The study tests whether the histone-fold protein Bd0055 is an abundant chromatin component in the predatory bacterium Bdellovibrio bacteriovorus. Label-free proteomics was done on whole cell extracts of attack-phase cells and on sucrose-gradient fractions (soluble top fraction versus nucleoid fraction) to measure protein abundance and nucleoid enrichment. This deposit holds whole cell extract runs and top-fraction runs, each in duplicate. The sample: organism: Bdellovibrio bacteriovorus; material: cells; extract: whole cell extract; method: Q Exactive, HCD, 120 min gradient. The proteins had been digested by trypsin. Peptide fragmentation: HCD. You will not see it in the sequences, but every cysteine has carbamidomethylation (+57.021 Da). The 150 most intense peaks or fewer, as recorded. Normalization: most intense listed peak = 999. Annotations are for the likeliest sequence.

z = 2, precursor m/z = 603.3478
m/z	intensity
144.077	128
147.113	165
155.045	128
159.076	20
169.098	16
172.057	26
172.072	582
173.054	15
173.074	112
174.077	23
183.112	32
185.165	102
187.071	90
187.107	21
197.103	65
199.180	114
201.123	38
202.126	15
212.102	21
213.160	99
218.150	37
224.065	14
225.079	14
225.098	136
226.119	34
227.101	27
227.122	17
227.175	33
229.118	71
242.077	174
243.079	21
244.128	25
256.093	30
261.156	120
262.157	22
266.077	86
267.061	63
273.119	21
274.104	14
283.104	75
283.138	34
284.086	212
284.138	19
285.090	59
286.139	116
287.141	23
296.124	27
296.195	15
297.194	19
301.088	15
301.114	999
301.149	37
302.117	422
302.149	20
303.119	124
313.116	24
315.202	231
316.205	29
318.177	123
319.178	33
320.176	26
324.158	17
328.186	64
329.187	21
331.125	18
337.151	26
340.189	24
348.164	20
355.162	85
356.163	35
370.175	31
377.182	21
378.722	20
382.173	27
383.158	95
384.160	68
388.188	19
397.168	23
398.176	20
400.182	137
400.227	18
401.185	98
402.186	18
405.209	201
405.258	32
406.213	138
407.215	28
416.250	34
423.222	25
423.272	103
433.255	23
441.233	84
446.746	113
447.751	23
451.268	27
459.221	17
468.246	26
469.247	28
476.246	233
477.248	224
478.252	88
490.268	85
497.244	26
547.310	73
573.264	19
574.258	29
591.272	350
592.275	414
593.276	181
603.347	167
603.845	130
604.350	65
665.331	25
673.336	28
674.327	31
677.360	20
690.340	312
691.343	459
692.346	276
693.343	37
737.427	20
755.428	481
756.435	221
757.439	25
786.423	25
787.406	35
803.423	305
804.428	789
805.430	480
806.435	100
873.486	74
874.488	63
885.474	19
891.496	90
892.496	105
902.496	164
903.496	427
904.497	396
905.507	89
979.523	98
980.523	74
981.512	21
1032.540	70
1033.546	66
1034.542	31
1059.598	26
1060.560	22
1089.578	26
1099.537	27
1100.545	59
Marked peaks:
| m/z | ion |
|---|---|
| 147.113 | y(1) |
| 218.150 | y(2) |
| 315.202 | y(3) |
| 416.250 | y(4) |
| 755.428 | y(7) |
| 892.496 | y(8) |
| 446.746 | y(8)++ |
| 979.523 | y(9) |
| 490.268 | y(9)++ |
| 227.175 | b(2) |
| 451.268 | b(4) |
| 677.360 | b(6) |
| 891.496 | b(8) |
| 1059.598 | b(10) |
| 201.123 | y(2)-NH3 |
| 297.194 | y(3)-H2O |
| 737.427 | y(7)-H2O |
| 296.195 | b(3)-H2O |
| 433.255 | b(4)-H2O |
| 873.486 | b(8)-H2O |
| 199.180 | a(2) |
| 423.272 | a(4) |
| 603.347 | prec++ |
| 316.205 | y(3) 13C |
| 603.845 | prec++ 13C |
| 604.350 | prec++ 13C2 |
| 756.435 | y(7) 13C |
| 757.439 | y(7) 13C2 |
| 874.488 | b(8)-H2O 13C |
| 980.523 | y(9) 13C |
Top candidate: ILSHPELTPAK - 0.99
Chemical formula: C55H92N14O16
Calculated mass: 1204.6816 Da
Mass error: -0.4 ppm
Backbone bonds with an ion: 8 of 10
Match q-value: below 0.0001
Measured neutral mass: 1204.681 Da
Probably co-isolated: NGEVLVDASGNK [z=2] - b(2) 172.072, y(2) 261.156, b(3) 301.114, y(3) 318.177, b(4) 400.182, y(4) 405.209, y(5) 476.246, y(6) 591.272, y(7) 690.340, y(8) 803.423, y(9) 902.496